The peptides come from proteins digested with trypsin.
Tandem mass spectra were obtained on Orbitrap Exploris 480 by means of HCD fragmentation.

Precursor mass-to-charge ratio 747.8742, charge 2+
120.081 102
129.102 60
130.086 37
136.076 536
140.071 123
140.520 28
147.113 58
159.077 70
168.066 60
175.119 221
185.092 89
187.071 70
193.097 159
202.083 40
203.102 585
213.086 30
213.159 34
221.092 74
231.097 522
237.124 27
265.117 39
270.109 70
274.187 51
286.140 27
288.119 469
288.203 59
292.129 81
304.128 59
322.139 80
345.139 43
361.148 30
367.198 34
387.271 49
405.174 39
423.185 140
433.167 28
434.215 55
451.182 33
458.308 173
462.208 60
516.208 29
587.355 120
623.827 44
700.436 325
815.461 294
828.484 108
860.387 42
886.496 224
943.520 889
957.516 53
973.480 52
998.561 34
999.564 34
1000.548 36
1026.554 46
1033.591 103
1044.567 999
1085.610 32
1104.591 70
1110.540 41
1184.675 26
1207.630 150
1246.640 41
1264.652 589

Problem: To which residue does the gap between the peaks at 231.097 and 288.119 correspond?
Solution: gap=57.022; residue=glycine (G); residue mass=57.021

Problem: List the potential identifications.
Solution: TEGYTGADLEALVR (prob. 99%)

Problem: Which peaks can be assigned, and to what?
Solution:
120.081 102 ?
129.102 60 ?
130.086 37 ?
136.076 536 immonium Y
140.071 123 ?
140.520 28 ?
147.113 58 ?
159.077 70 internal-TG
168.066 60 ?
175.119 221 y1
185.092 89 ?
187.071 70 internal-EG
193.097 159 internal-GY-CO
202.083 40 ?
203.102 585 a2
213.086 30 b2-H2O
213.159 34 internal-LV
221.092 74 internal-GY
231.097 522 b2
237.124 27 internal-YT-CO
265.117 39 internal-YT
270.109 70 b3-H2O
274.187 51 y2
286.140 27 ?
288.119 469 b3
288.203 59 ?
292.129 81 ?
304.128 59 internal-GYT-H2O
322.139 80 internal-GYT
345.139 43 internal-TGAD
361.148 30 ?
367.198 34 ?
387.271 49 y3
405.174 39 ?
423.185 140 a4
433.167 28 b4-H2O
434.215 55 ?
451.182 33 b4
458.308 173 y4
462.208 60 ?
516.208 29 ?
587.355 120 y5
623.827 44 y12-H2O 2+
700.436 325 y6
815.461 294 y7
828.484 108 ?
860.387 42 ?
886.496 224 y8
943.520 889 y9
957.516 53 ?
973.480 52 ?
998.561 34 ?
999.564 34 ?
1000.548 36 ?
1026.554 46 y10-H2O
1033.591 103 ?
1044.567 999 y10
1085.610 32 ?
1104.591 70 ?
1110.540 41 ?
1184.675 26 ?
1207.630 150 y11
1246.640 41 y12-H2O
1264.652 589 y12

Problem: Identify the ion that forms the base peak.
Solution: Assignment for m/z 1044.567: y10, i.e. the last 10 residues (TGADLEALVR), charge 1+.